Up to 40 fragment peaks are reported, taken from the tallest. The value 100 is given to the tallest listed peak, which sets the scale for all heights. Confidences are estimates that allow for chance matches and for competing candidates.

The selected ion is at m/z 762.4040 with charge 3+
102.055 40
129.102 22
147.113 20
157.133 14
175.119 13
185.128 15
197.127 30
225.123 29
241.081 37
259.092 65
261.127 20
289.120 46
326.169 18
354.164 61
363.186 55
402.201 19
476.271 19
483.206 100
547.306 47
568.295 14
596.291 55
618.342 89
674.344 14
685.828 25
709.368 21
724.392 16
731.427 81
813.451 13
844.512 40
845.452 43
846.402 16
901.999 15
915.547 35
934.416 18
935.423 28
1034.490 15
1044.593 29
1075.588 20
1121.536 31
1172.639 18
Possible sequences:
* (pyro)-QLEEILEM(ox)KQEALLAAISEK	99%
Modified residues: cyclisation to pyroglutamate on the N-terminus and oxidation on M8
Elemental formula: C100H169N23O35S
Explained intensity: 82%
Cleavages seen: 16 of 19
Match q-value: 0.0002
Marked peaks: imm E = 102.055; y1-18 = 129.102; y1 = 147.113; internal AL-28 = 157.133; internal AL = 185.128; a2 = 197.127; b2 = 225.123; internal EE-18 = 241.081; internal EE = 259.092; a3 = 326.169; b3 = 354.164; y3 = 363.186; y4 = 476.271; b4 = 483.206; y5 = 547.306; a5 = 568.295; b5 = 596.291; y6 = 618.342; b11^2+ = 685.828; b6 = 709.368; y13^2+ = 724.392; y7 = 731.427; y15-64^2+ = 813.451; y8 = 844.512; y15^2+ = 845.452; y16^2+ = 901.999; y9 = 915.547; y10 = 1044.593; y11 = 1172.639

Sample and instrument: Species in the dataset: Mus musculus and Rattus norvegicus. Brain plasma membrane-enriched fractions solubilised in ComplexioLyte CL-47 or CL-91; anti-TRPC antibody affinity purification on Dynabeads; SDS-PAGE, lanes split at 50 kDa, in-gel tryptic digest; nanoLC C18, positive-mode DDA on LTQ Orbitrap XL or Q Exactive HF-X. Digest: trypsin.